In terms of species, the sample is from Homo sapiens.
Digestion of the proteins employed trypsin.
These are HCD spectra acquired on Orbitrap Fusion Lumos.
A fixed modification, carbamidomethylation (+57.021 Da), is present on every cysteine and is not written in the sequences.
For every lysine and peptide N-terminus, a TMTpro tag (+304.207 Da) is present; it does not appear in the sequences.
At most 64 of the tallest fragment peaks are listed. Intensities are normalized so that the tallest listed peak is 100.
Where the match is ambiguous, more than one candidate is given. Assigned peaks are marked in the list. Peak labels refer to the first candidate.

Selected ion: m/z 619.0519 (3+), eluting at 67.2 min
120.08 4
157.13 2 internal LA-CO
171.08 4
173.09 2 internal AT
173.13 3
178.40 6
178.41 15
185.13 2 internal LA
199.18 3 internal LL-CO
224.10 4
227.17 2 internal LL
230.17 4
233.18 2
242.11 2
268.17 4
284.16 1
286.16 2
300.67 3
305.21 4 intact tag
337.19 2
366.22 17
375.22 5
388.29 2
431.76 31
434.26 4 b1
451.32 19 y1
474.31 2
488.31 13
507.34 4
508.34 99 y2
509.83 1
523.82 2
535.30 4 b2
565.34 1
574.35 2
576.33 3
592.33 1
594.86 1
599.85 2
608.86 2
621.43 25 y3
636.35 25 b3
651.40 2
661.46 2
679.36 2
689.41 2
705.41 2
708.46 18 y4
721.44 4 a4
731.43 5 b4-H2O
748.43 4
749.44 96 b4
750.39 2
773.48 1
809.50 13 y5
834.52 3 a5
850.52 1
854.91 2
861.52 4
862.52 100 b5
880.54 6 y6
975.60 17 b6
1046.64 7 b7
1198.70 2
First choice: ETTLLLATSLGK (prob. 99%)
Elemental formula: C71[13C]14H149N15[15N]4O25; Theoretical neutral mass: 1854.1323 Da; Precursor mass error: +0.8 ppm; Intensity explained: 73%; Bonds covered: 11 of 11; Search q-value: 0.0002; Protein match: Meiosis regulator and mRNA stability factor 1 (MARF1, Q9Y4F3); Protein positions: 319-330; Measured neutral mass: 1854.134 Da; Residues the ladder does not order: none